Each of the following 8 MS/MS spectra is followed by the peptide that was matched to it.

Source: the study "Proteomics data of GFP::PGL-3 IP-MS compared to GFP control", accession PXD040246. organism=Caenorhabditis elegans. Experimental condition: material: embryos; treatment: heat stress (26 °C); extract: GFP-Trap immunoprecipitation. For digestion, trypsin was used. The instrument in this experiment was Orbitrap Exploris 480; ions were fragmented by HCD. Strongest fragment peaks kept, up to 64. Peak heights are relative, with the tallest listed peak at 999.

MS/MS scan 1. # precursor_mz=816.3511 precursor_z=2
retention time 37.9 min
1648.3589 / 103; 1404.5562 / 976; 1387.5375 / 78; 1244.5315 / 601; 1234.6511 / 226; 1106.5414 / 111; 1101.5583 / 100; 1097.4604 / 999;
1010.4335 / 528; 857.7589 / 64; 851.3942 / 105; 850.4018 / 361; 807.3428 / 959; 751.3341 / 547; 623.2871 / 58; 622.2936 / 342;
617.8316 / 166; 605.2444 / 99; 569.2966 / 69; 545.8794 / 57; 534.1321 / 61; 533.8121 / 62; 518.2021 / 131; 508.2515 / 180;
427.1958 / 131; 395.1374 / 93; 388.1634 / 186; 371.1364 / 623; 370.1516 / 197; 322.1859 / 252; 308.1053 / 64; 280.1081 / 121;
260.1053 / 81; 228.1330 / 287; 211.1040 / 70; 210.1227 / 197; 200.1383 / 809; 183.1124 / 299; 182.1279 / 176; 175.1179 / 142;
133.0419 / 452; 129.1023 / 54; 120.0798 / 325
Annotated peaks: y1 at 175.1179, y2 at 322.1859, y4 at 508.2515, y5 at 622.2936, y6 at 751.3341, y7 at 850.4018, y8 at 1010.4335, y9 at 1097.4604, y10 at 1244.5315, y11 at 1404.5562, b2 at 228.1330, b3 at 388.1634, y11-NH3 at 1387.5375, b2-H2O at 210.1227, b2-NH3 at 211.1040, b3-H2O at 370.1516, b3-NH3 at 371.1364, b4-NH3 at 518.2021, a2 at 200.1383, prec-H2O 2+ at 807.3428, int VC[Carbamidomethyl] at 260.1053, int C[Carbamidomethyl]F-CO at 280.1081, int C[Carbamidomethyl]F at 308.1053, int C[Carbamidomethyl]FS at 395.1374, imm F at 120.0798, imm C(cam) at 133.0419
Peptide call: QVC[Carbamidomethyl]FSC[Carbamidomethyl]VENGEFR
Confidence: 99%
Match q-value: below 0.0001; Precursor neutral mass: 1630.688 Da

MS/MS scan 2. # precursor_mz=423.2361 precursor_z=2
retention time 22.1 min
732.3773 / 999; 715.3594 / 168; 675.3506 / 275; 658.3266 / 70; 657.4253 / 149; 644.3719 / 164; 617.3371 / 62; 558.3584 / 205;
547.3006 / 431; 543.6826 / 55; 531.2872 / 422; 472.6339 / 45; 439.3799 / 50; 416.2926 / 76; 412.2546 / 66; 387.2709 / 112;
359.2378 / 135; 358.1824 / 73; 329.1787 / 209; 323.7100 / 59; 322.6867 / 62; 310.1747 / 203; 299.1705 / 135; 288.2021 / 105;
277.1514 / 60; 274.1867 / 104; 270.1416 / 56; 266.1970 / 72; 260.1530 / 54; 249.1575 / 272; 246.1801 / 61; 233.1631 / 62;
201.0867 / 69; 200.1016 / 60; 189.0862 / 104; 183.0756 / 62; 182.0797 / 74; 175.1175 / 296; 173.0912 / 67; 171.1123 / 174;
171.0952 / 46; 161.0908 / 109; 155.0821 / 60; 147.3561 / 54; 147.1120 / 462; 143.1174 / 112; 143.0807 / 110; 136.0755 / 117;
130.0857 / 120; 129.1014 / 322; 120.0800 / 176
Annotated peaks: y1 at 175.1175, y2 at 274.1867, y3 at 387.2709, y4 at 547.3006, y6 at 732.3773, b2 at 171.1123, b3 at 299.1705, y5-NH3 at 658.3266, y6-NH3 at 715.3594, y6-NH3 2+ at 358.1824, a2 at 143.1174
Peptide call: LGQC[Carbamidomethyl]LVR
Confidence: 99%
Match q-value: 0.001; Precursor neutral mass: 844.458 Da

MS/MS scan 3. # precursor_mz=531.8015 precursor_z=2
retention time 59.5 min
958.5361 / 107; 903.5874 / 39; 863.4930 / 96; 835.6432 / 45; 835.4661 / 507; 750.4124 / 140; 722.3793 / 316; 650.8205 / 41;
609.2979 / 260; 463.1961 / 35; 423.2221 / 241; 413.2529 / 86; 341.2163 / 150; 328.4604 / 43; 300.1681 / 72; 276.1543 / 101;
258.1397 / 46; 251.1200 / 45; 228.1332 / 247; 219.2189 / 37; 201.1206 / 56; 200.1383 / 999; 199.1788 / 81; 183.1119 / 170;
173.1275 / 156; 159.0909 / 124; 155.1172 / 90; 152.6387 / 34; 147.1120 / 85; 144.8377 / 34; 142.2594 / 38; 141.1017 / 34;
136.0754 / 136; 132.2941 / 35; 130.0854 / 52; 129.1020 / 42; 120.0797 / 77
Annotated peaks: y1 at 147.1120, y2 at 276.1543, y3 at 423.2221, y4 at 609.2979, y5 at 722.3793, y6 at 835.4661, b2 at 228.1332, b3 at 341.2163, y1-H2O at 129.1020, y1-NH3 at 130.0854, a2 at 200.1383, int LW at 300.1681, int LLW at 413.2529, int WFE at 463.1961, imm F at 120.0797, imm W at 159.0909
Peptide call: NLLLWFEK
Confidence: 99%
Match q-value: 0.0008; Precursor neutral mass: 1061.588 Da

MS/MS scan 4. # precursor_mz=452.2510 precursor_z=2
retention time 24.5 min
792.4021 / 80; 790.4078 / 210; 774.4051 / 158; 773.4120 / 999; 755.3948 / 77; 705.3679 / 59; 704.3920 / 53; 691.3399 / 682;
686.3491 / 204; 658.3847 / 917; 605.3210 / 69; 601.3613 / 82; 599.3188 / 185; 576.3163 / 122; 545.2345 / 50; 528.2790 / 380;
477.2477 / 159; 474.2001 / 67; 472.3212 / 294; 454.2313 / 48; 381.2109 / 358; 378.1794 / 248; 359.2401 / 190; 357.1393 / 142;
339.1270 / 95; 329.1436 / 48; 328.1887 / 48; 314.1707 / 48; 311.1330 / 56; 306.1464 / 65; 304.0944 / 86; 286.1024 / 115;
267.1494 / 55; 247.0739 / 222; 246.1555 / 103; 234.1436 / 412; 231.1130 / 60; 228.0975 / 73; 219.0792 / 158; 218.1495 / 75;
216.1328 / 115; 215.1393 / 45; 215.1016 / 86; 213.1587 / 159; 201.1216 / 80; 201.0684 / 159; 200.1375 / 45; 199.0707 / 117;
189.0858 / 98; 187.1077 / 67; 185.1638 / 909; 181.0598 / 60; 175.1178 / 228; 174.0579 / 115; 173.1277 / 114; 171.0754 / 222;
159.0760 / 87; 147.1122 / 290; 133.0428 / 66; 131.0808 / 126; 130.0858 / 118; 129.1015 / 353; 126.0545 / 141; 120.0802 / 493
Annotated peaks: y1 at 147.1122, y2 at 218.1495, y3 at 378.1794, y4 at 477.2477, y5 at 576.3163, y6 at 691.3399, y7 at 790.4078, b2 at 213.1587, b3 at 328.1887, b6 at 686.3491, y1-H2O at 129.1015, y1-NH3 at 130.0858, y2-H2O at 200.1375, y2-NH3 at 201.1216, a2 at 185.1638, int VDV at 314.1707, int DVVC[Carbamidomethyl] at 474.2001, imm C(cam) at 133.0428
Peptide call: LVDVVC[Carbamidomethyl]AK
Confidence: 99%
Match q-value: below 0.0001; Precursor neutral mass: 902.487 Da

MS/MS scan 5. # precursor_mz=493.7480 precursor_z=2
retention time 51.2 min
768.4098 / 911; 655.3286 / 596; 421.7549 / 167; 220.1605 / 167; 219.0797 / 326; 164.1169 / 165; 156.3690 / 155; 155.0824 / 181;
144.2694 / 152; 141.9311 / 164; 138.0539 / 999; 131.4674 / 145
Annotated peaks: y4 at 655.3286, y5 at 768.4098, b2 at 219.0797, b2-CH4SO at 155.0824
Peptide call: AM[Oxidation]IFFWR
Confidence: 90%
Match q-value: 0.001; Precursor neutral mass: 985.481 Da

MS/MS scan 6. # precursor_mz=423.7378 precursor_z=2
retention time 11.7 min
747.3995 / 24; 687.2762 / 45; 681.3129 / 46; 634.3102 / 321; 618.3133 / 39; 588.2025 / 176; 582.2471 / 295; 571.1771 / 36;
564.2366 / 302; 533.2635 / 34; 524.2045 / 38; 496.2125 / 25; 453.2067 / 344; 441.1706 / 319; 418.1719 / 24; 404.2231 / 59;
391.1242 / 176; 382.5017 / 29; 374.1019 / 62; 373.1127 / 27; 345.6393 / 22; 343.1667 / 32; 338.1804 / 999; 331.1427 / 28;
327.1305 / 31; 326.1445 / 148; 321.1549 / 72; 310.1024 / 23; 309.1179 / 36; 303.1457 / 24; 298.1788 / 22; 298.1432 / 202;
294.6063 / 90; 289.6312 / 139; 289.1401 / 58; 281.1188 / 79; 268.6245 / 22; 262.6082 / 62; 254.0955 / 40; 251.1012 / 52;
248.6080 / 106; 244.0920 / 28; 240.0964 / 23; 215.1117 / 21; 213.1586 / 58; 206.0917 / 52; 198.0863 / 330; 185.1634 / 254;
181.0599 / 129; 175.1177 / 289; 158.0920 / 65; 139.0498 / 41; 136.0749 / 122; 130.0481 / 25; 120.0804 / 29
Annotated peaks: y1 at 175.1177, y4 at 404.2231, y5 at 533.2635, y6 at 634.3102, y7 at 747.3995, b2 at 213.1586, y1-NH3 at 158.0920, a2 at 185.1634
Peptide call: VITEASAR
Confidence: 98%
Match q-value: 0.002; Precursor neutral mass: 845.461 Da

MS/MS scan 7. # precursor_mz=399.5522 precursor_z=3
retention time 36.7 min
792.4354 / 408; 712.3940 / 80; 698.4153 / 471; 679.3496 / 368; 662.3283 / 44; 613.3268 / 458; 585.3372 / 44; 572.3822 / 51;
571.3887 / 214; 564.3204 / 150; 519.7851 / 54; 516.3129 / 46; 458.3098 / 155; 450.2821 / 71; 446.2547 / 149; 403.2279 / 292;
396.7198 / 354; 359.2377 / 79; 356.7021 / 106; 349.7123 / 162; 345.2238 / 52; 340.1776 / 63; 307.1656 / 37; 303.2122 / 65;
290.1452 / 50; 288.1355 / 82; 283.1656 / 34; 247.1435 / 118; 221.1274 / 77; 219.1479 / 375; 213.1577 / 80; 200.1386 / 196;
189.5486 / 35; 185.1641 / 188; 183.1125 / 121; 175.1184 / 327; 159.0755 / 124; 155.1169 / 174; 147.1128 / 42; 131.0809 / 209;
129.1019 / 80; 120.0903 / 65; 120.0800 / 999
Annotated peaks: y1 at 175.1184, y2 at 303.2122, y3 at 450.2821, y4 at 564.3204, y5 at 679.3496, y5 2+ at 340.1776, y6 at 792.4354, y6 2+ at 396.7198, y7 2+ at 446.2547, y8 2+ at 519.7851, b2 at 159.0755, y5-NH3 at 662.3283, b3-H2O at 288.1355, a2 at 131.0809, int VL-CO at 185.1641, int VL at 213.1577, int FV-CO at 219.1479, int FV at 247.1435, imm F at 120.0800
Peptide call: GTFVLDNFKR
Confidence: 99%
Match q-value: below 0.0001; Precursor neutral mass: 1195.635 Da

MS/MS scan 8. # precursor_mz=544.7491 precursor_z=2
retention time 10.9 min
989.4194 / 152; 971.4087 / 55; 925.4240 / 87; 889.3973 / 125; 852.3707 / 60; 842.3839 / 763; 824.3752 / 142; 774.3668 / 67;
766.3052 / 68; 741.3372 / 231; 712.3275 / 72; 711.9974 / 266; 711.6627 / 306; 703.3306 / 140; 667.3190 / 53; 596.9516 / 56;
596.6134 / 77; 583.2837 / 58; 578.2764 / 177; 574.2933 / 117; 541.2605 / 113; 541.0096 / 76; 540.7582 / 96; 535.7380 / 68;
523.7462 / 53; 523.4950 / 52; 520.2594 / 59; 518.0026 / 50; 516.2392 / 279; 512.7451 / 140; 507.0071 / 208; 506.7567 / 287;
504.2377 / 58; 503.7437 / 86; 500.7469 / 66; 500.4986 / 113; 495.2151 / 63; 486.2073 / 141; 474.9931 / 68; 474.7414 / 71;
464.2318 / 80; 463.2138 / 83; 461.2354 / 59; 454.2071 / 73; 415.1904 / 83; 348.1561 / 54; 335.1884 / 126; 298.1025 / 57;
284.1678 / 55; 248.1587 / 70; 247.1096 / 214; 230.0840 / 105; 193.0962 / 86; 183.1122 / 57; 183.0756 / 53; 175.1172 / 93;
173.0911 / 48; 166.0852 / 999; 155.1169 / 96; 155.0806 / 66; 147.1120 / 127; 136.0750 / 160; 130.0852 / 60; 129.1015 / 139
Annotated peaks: y1 at 147.1120, y2 at 248.1587, y3 at 335.1884, y4 at 464.2318, y5 at 578.2764, y6 at 741.3372, y7 at 842.3839, y8 at 989.4194, y8 2+ at 495.2151, b2 at 247.1096, b3 at 348.1561, y1-H2O at 129.1015, y1-NH3 at 130.0852, y7-H2O at 824.3752, y8-CH4SO at 925.4240, y8-H2O at 971.4087, y8-CH4SO 2+ at 463.2138, y8-H2O 2+ at 486.2073, b2-CH4SO at 183.1122, prec-CH4SO 2+ at 512.7451, prec-H2O 2+ at 535.7380, imm Y at 136.0750
Peptide call: VM[Oxidation]TYNESTK
Confidence: 99%
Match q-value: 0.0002; Precursor neutral mass: 1087.484 Da